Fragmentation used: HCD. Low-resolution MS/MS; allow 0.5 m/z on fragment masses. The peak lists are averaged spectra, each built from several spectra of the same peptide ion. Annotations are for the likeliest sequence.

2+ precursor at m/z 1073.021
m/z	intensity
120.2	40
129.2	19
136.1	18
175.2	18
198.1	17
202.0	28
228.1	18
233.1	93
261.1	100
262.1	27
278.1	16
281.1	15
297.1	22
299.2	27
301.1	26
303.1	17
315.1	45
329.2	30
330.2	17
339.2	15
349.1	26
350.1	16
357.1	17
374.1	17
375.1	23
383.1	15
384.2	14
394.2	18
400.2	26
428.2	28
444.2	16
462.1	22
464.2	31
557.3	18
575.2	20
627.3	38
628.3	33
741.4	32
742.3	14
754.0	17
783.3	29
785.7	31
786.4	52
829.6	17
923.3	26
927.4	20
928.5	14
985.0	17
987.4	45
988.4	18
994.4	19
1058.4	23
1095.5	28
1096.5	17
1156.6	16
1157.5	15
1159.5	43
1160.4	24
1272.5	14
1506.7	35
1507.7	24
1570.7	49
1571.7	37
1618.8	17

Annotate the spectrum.
278.1 -> y2; 349.1 -> y3; 464.2 -> y4; 627.3 -> y5; 783.3 -> y7; 987.4 -> y9; 1058.4 -> y10; 1159.5 -> y11; 1272.5 -> y12; 1570.7 -> y16; 785.7 -> y16 2+; 829.6 -> y17 2+; 261.1 -> b2; 374.1 -> b3; 575.2 -> b5; 786.4 -> b8; 557.3 -> b5-H2O; 233.1 -> a2; 120.2 -> imm. F; 136.1 -> imm. Y; 988.4 -> y9 isotope; 1160.4 -> y11 isotope; 1571.7 -> y16 isotope

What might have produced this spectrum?
LFINSPGGSITAGM[Oxidation]GVYDAMK
Estimated confidence: firm, 99%